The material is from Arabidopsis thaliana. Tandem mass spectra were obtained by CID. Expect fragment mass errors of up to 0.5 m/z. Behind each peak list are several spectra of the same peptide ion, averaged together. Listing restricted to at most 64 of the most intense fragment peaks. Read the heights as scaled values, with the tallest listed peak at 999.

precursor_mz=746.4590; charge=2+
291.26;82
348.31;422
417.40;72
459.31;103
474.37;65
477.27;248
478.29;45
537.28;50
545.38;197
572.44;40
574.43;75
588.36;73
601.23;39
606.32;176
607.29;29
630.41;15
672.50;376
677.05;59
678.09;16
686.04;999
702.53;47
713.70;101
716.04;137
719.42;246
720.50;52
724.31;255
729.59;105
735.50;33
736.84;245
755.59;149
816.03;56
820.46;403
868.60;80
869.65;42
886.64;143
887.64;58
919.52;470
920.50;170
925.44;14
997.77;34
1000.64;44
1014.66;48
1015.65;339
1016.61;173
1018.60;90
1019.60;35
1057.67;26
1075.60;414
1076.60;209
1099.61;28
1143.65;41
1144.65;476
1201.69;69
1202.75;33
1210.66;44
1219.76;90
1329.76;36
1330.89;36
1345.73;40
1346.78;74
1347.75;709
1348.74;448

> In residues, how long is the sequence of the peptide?
Its length is 10 residues.

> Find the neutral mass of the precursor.
From (m/z − 1.00728) × 2 we get 1490.903 Da.

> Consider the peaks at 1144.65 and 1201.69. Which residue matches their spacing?
The observed gap, 57.04, agrees with the residue mass of glycine (G), 57.02.

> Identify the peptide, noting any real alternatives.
{"[iTRAQ4plex]-K[iTRAQ4plex]GVVTLEEGK[iTRAQ4plex]": "99%"}

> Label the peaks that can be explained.
291.26	y1+
348.31	y2+
477.27	y3+
606.32	y4+
719.42	y5+
820.46	y6+
919.52	y7+
1018.60	y8+
1075.60	y9+
417.40	b1+
474.37	b2+
672.50	b4+
886.64	b6+
1015.65	b7+
1144.65	b8+
1201.69	b9+
459.31	y3-H2O+
588.36	y4-H2O+
1000.64	y8-H2O+
1057.67	y9-H2O+
755.59	b5-H2O+
868.60	b6-H2O+
997.77	b7-H2O+
545.38	a3+
478.29	y3+ isotope
607.29	y4+ isotope
720.50	y5+ isotope
887.64	b6+ isotope
920.50	y7+ isotope
1016.61	b7+ isotope
1019.60	y8+ isotope
1076.60	y9+ isotope
1202.75	b9+ isotope

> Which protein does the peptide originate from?
Chaperonin 60 subunit beta 1, chloroplastic (CPN60B1, P21240), residues 226 to 235 (not unique: other genes encoding it, 2).